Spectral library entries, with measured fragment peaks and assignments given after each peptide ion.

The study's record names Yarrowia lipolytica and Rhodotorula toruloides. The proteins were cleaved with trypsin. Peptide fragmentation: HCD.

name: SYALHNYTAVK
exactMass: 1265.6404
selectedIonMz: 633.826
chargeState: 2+
mz: [110.070,120.080,129.101,129.111,130.085,136.075,147.111,147.804,149.167,173.127,178.320,201.122,223.106,237.658,246.179,251.101,272.168,317.216,322.138,339.821,386.048,407.228,416.717,435.223,473.261,495.163,502.232,508.779,511.241,534.241,544.283,566.648,572.284,580.286,581.326,582.290,590.308,624.309,624.816,647.808,664.824,669.865,686.324,695.371,696.814,743.391,767.933,771.381,792.324,799.407,799.929,832.429,849.422,849.953,870.442,879.356,932.443,945.512,950.431,967.481,1003.457,1016.550,1021.472,1120.540]
int: [14,4,21,4,22,12,37,4,4,18,20,11,60,5,17,46,5,10,79,5,5,6,35,8,26,6,8,54,5,6,9,7,13,5,14,21,13,7,12,29,8,7,20,37,9,8,7,7,7,7,10,100,8,6,8,9,8,33,13,6,18,39,46,24]
label: ["imm. H",null,"y1-18",null,"y1-17","imm. Y","y1",null,null,null,null,null,"a2",null,"y2","b2",null,"y3","b3",null,null,"a4","y7(2+)","b4","y8(2+)",null,"b9-18(2+)","y9(2+)","b9(2+)",null,"a5",null,"b5",null,"y5",null,"y10(2+)",null,"parent-18(2+)",null,null,null,"b6","y6",null,null,null,null,null,null,null,"y7",null,null,null,null,null,"y8","b8",null,"b9-18","y9","b9","b10"]
Estimated probability: 99%

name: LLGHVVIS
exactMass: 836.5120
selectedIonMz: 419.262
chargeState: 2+
mz: [110.070,120.080,129.102,130.086,136.075,147.112,148.217,148.230,157.132,167.092,178.314,185.128,185.164,195.087,199.180,219.133,227.174,235.107,237.134,250.118,259.180,260.665,294.155,296.202,301.129,308.172,310.201,318.194,329.125,344.231,352.743,362.195,365.230,367.186,379.243,393.224,402.190,407.239,410.705,415.176,421.255,423.263,464.193,475.301,478.312,482.334,489.315,492.180,492.328,506.308,520.323,560.318,574.370,578.235,588.385,591.397,601.379,611.350,619.391,619.510,633.412,704.483,732.476,733.362]
int: [7,4,4,5,5,6,5,3,3,4,2,2,3,8,18,19,4,2,4,5,2,4,16,25,6,6,6,2,2,2,8,2,3,4,3,15,2,12,2,3,13,2,2,3,6,2,2,2,11,37,43,7,3,2,2,22,2,6,100,3,3,4,14,2]
label: ["imm. H",null,null,null,null,null,null,null,null,"int. GH-28",null,null,null,"int. GH","a2","y2","b2",null,"int. HV",null,null,"b5(2+)","int. GHV",null,null,"int. LGH","b6(2+)",null,null,null,null,null,null,null,null,"int. GHVV",null,"int. LGHV",null,null,"b4",null,null,null,null,null,null,null,"a5",null,"b5",null,null,null,null,"a6","b6-18","y6","b6",null,null,"a7","b7",null]
Estimated probability: 90%

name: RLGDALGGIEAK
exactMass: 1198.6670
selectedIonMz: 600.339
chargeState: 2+
mz: [110.071,112.856,120.080,129.101,130.085,136.075,143.117,147.112,148.203,150.704,157.387,171.112,175.118,178.324,200.138,200.600,201.122,218.149,223.106,228.133,229.117,327.168,329.181,342.196,347.195,355.164,370.706,426.232,427.245,442.241,476.262,479.236,513.279,574.303,582.247,583.320,590.802,591.331,626.364,710.362,740.405,748.344,758.445,760.351,785.386,823.456,825.492,847.421,853.491,872.370,937.503,954.528,982.532,983.518,986.476,1025.573,1053.567,1054.551,1140.657]
int: [8,4,4,35,15,8,4,40,4,5,5,7,9,9,25,5,16,66,11,12,8,9,17,9,9,19,11,7,14,32,6,7,7,7,10,13,7,19,11,8,34,15,21,10,7,11,20,9,43,16,6,15,100,9,6,17,41,7,7]
label: [null,null,null,"y1-18","y1-17",null,"int. LG-28","y1",null,null,null,"int. LG",null,null,"y2-18",null,"y2-17","y2",null,"int. LGG",null,null,"y3-18","b7(2+)","y3",null,"b8(2+)",null,"b9(2+)","b4",null,null,"b5",null,null,null,null,"parent-18(2+)","b6",null,"b8",null,"y8",null,null,null,"a9",null,"b9",null,null,null,"b10",null,null,"y11-18","b11",null,null]
Estimated probability: 99%

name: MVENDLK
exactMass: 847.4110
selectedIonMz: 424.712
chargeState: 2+
mz: [110.070,120.080,129.101,130.085,136.075,136.086,147.112,157.107,158.099,173.133,175.118,178.312,178.327,201.123,203.099,203.120,203.144,207.110,226.081,229.116,230.075,231.115,242.186,249.159,260.196,274.186,322.186,341.108,359.119,359.195,375.222,378.721,398.247,400.709,409.170,411.701,412.202,416.226,458.187,466.712,472.200,474.727,475.224,489.265,499.302,500.231,510.264,517.267,517.767,527.292,533.267,541.224,564.320,589.229,600.297,601.282,618.308,632.336,646.370,674.360,692.374,717.376,727.356,789.424]
int: [5,4,13,5,15,4,14,4,30,4,11,4,3,2,3,100,2,3,4,4,2,20,4,3,32,9,21,14,18,2,5,5,2,5,2,10,11,18,7,3,4,4,4,14,3,6,3,4,5,19,8,2,3,2,19,4,94,3,3,6,6,71,3,3]
label: [null,null,"y1-18","y1-17",null,null,"y1",null,null,null,null,null,null,"int. VE-28",null,"a2",null,null,null,"int. VE","int. ND","b2","y2-18",null,"y2",null,null,"int. END-18","int. END","y6(2+)","y3",null,null,null,null,null,null,null,"int. VEND",null,"int. ENDL",null,null,"y4",null,null,null,null,null,null,null,null,null,"b5","y5-18","y5-17","y5",null,null,null,null,"y6",null,null]
Estimated probability: 99%